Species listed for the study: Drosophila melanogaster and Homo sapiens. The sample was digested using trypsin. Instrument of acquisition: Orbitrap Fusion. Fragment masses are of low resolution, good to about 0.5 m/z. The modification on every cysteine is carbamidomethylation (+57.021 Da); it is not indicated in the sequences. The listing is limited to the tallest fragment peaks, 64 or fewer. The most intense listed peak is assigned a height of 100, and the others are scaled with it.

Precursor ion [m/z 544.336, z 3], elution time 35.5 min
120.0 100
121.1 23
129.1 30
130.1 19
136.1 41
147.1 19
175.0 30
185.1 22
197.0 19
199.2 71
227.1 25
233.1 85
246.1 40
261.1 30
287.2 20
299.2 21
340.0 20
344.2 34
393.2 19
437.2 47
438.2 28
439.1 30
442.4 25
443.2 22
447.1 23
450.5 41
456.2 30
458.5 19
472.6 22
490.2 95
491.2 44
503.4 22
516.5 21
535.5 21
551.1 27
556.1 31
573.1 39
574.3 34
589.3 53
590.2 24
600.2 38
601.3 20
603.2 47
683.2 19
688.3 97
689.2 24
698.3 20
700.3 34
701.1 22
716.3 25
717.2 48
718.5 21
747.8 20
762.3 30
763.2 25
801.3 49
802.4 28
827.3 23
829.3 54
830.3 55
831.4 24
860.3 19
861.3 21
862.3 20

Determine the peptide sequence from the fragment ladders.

In neutral form, the 3+ precursor at m/z 544.336 has a mass of 1629.986 Da.

y series read C-terminus first; origin at water plus a proton (19.018):
y1 147.1: +128.1 = K/Q
y2 246.1: +99.0 = V
y3 393.2: +147.1 = F
y4 490.2: +97.0 = P
y5 589.3: +99.1 = V
y6 688.3: +99.0 = V
y7 801.3: +113.0 = L/I
Last y -> MH+ (whole peptide): 829.7 = residues not identified by this step

Beginning at a proton (1.007), read the b ions from the N-terminus:
b(n) 456.2: +455.2 = residues not identified by this step
b(n) 603.2: +147.0 = F
b(n) 717.2: +114.0 = N
b(n) 830.3: +113.1 = L/I

Putting the steps together: <gap 455.2>FNLLVVPFV(K/Q). This is not a full sequence. Leu and Ile weigh the same, so both are written L.

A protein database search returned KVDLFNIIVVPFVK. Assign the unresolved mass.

455.2: KVDL, 455.274 by calculation
Its calculated mass is 1629.986 Da, and the precursor gives 1629.986.

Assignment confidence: 0.99
Interpreted peaks: y1 = 147.1, y2 = 246.1, y3 = 393.2, y4 = 490.2, y5 = 589.3, y6 = 688.3, y7 = 801.3, b4 = 456.2, b5 = 603.2, b6 = 717.2, b7 = 830.3, imm F = 120.0, y5 isotope = 590.2, y6 isotope = 689.2, y7 isotope = 802.4, b7 isotope = 831.4